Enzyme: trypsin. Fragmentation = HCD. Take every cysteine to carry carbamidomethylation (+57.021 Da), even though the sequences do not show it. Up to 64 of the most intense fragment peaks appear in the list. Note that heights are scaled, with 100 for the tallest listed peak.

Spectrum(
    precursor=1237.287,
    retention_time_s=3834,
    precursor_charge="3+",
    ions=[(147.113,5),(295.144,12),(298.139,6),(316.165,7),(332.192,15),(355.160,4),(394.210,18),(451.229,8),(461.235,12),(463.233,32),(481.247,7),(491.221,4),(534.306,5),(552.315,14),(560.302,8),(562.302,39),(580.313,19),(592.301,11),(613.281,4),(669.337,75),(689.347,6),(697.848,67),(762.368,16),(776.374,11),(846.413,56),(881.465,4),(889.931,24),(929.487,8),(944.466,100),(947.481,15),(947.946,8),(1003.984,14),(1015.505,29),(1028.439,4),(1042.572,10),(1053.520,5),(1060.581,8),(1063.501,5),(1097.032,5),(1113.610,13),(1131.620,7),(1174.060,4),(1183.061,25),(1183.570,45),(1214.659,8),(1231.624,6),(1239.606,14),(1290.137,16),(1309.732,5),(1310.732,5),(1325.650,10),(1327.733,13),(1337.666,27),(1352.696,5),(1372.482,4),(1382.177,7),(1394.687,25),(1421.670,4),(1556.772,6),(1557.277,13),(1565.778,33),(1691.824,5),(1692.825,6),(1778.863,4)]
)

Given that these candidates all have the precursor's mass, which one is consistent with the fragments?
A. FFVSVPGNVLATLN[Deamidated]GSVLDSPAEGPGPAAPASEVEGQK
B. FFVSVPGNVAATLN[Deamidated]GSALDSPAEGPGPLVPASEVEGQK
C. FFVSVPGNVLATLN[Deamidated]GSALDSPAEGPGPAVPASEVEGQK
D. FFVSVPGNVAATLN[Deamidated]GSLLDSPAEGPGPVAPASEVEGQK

Candidate A, FFVSVPGNVLATLN[Deamidated]GSVLDSPAEGPGPAAPASEVEGQK. The b and y ions that match come to 32 for A, 15 for B, 22 for C and 15 for D.

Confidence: 0.99
Peak identities: 944.466 is y9, 669.337 is y14^2, 697.848 is y15^2, 846.413 is y18^2, 1183.570 is y25^2+i, 562.302 is b5-H2O, 1565.778 is y33^2, 463.233 is b4-H2O, 1015.505 is y10, 1337.666 is y14, 1183.061 is y25^2, 1394.687 is y15, 889.931 is y19^2, 580.313 is b5, 394.210 is b3, 762.368 is y16^2, 332.192 is y3, 1239.606 is y26^2, 1003.984 is y21^2, 552.315 is a5, 1113.610 is b11-H2O, 1327.733 is b13-H2O, 1557.277 is y33-NH3^2, 461.235 is y4, 295.144 is b2, 776.374 is y7, 592.301 is y12^2, 1325.650 is y28^2, 1042.572 is b10-H2O, 1060.581 is b10, 560.302 is y5, 929.487 is b9-H2O, 1214.659 is b12-H2O, 1131.620 is b11, 1382.177 is y29^2, 481.247 is b4, 689.347 is y6, 298.139 is int. PAE, 1231.624 is precursor-NH3^3, 1692.825 is y18+i, 1556.772 is y33-H2O^2, 147.113 is y1, 1053.520 is y22^2, 1691.824 is y18, 1097.032 is y23^2, 1778.863 is y19, 355.160 is int. PAEG, 613.281 is int. PASEVE, 1174.060 is y25-H2O^2